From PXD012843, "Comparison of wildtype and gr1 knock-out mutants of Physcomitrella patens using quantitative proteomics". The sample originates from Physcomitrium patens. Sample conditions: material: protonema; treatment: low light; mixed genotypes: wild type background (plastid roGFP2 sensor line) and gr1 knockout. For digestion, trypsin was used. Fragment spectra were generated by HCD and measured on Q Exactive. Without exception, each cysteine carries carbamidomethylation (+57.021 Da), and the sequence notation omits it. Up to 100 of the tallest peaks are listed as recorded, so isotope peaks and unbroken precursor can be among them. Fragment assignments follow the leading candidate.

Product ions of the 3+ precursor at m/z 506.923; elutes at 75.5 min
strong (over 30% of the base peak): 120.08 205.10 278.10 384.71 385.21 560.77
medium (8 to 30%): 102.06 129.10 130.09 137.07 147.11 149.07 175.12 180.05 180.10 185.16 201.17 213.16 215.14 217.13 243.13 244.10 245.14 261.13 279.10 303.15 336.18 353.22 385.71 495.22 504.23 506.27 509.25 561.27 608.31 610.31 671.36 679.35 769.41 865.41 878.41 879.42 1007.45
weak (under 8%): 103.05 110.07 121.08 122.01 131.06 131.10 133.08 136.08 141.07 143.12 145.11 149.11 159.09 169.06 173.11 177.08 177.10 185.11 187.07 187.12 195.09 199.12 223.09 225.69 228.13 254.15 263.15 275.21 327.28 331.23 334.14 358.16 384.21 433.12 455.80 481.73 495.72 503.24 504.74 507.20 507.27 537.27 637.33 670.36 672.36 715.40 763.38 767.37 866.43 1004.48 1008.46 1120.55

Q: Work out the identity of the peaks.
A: 147.11: y1; 275.21: y2; 763.38: y6; 878.41: y7; 1007.45: y8; 504.23: y8++; 1120.55: y9; 560.77: y9++; 610.31: y10++; 187.07: b2; 129.10: y1-H2O; 130.09: y1-NH3; 495.22: y8-H2O++; 169.06: b2-H2O; 102.06: a1; 495.72: y8-H2O++ isotope; 504.74: y8++ isotope; 561.27: y9++ isotope; 879.42: y7 isotope; 1008.46: y8 isotope

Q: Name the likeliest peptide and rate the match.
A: EGLVLEDTEEEKK, probability 0.99

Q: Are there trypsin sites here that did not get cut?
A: Missed cleavages: 1; C-terminal to K12.

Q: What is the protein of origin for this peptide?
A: Histidine kinase/HSP90-like ATPase domain-containing protein (LOC112292028, A9TQU1), residues 524 to 536.

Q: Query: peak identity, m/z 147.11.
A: The annotation at m/z 147.11 is y1, which stands for the last residue (K), charge 1+.

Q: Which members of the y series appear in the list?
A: y1, y2, y6, y7, y8, y9 and y10.